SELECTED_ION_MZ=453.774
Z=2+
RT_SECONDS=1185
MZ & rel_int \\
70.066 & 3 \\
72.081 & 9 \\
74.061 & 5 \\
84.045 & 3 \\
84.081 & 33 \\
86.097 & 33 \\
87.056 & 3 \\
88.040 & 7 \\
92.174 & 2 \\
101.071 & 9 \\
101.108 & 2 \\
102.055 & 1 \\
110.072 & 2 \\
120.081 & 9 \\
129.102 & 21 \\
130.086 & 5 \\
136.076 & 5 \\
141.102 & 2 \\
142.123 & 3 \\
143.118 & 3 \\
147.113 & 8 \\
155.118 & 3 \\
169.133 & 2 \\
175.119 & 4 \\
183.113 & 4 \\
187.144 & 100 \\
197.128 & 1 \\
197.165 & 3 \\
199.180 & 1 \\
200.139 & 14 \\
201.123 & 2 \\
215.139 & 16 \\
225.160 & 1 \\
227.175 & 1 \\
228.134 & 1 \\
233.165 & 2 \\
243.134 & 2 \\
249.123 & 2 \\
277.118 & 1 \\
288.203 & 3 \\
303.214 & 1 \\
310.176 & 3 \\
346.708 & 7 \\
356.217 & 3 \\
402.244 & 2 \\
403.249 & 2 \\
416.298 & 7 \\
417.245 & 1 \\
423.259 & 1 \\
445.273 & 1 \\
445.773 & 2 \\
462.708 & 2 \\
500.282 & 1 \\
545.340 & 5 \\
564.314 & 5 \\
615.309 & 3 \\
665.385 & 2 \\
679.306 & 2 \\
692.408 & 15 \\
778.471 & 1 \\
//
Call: TIFELRK - 0.99
Modifications: none; Explained intensity: 70%; Cleavages seen: 6 of 6; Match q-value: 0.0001; Organism: Aliivibrio salmonicida
Ion assignments:
187.144 → a2
84.081 → imm K-NH3
86.097 → imm L/I
129.102 → y1-H2O
215.139 → b2
692.408 → y5
120.081 → imm F
147.113 → y1
416.298 → y3
346.708 → y5++
130.086 → y1-NH3
74.061 → a1
545.340 → y4
84.045 → imm E-H2O
249.123 → internal-FE-CO
403.249 → y6++
243.134 → internal-EL
101.108 → imm K
277.118 → internal-FE
303.214 → y2
197.128 → b2-H2O
102.055 → imm E

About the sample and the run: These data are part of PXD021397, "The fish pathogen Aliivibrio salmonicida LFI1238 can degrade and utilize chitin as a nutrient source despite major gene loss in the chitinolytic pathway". Material from Aliivibrio salmonicida LFI1238 was analysed. Sample conditions: strain: LFI1238; medium: minimal medium with 1% beta-chitin as sole carbon source; time: mid-exponential phase. Digested with trypsin. Spectra were acquired by HCD fragmentation; the instrument was Q Exactive.